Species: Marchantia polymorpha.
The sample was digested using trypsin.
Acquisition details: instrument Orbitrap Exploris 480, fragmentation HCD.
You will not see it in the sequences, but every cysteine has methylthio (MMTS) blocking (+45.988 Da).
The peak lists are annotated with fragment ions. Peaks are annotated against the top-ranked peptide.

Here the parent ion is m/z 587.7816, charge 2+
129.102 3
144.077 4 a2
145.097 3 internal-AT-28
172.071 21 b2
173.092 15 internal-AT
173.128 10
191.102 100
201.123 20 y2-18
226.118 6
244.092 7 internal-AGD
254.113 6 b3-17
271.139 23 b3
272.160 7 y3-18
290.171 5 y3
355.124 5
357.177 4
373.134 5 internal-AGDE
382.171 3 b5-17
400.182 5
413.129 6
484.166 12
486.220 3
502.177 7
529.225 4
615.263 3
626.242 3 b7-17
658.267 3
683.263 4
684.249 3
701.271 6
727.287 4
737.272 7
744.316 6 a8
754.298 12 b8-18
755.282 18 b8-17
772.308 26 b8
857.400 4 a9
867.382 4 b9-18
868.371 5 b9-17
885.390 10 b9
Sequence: NGVAGDEELATV
Probability correct: 0.85
Calculated monoisotopic mass: 1173.5513 Da
Precursor error: -2.3 ppm
Explained intensity: 51%
Cleavages seen: 4 of 11
Neutral mass: 1173.549 Da
Residues the ladder does not order: N1-G2, A4-E8, A10-V12